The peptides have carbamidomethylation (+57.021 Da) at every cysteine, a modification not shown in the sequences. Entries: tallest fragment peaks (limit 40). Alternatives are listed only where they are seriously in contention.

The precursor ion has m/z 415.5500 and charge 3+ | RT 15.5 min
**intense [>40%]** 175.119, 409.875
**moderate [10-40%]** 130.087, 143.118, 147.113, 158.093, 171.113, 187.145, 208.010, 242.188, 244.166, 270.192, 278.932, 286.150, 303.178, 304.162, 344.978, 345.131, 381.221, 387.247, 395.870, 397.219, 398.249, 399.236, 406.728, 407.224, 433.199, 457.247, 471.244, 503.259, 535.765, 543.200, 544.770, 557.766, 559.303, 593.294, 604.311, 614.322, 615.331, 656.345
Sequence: RLEQEREER
Probability: 99%
PTMs: none
Intensity explained: 41%
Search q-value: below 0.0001
Source protein: Eukaryotic translation initiation factor 3 subunit A (A0A8R2APM8)
Measured neutral mass: 1243.628 Da
Order not shown by the fragments: Q4-E5
Explained peaks: y1-NH3 (158.093) | y1 (175.119) | b2 (270.192) | y2-H2O (286.150) | y2 (304.162) | b3-H2O (381.221) | b3 (399.236) | b6(2+) (406.728) | p-NH3(3+) (409.875) | y3 (433.199) | b7(2+) (471.244) | b8(2+) (535.765) | y8(2+) (544.770) | b5 (656.345)

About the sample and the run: The biological source of the sample is Bombyx mori. Conditions of this sample: material: whole animal; time: pupa, day 3 post-pupation; stage: pupa. Peptides were produced with trypsin as the protease. Fragmentation by HCD; spectra measured on Orbitrap Exploris 480.